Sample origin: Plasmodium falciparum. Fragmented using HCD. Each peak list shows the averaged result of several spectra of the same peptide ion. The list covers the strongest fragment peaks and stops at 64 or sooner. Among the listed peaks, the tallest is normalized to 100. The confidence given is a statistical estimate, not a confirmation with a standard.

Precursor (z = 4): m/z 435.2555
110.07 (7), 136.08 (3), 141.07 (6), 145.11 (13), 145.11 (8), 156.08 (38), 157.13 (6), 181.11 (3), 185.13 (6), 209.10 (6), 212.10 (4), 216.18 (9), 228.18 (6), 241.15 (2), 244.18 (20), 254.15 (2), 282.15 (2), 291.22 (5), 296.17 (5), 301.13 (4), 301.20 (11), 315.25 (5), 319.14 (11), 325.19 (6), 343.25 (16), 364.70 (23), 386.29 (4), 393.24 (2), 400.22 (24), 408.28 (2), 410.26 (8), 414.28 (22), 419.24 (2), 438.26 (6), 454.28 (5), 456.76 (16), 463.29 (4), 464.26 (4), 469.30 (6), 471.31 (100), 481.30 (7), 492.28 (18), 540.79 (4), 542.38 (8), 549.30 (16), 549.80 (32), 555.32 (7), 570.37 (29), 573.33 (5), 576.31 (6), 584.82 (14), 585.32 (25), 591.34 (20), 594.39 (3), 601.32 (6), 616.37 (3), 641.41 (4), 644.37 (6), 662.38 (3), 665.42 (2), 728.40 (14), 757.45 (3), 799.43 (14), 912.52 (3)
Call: (itraq4)-VVAGVANALAHK(itraq4)YH (confidence 99%)
Modified residues: an iTRAQ 4-plex tag on the N-terminus and an iTRAQ 4-plex tag on K12
Bond coverage: 13 of 13
Matched peaks:
110.07,imm. H
136.08,imm. Y
145.11,whole tag
156.08,y1
157.13,int AL-CO
181.11,int AH-CO
185.13,int AL
209.10,int AH
216.18,a1
244.18,b1
296.17,y3++
301.13,y2-H2O
315.25,a2
319.14,y2
343.25,b2
364.70,y4++
386.29,a3
400.22,y5++
410.26,int HK(itraq4)
414.28,b3
456.76,y6++
471.31,b4
481.30,int AHK(itraq4)
492.28,y7++
540.79,y8-NH3++
542.38,a5
549.30,y8++
570.37,b5
573.33,y3-H2O
576.31,y9-NH3++
584.82,y9++
591.34,y3
594.39,int LAHK(itraq4)
641.41,b6
644.37,int AHK(itraq4)Y
728.40,y4
799.43,y5
912.52,y6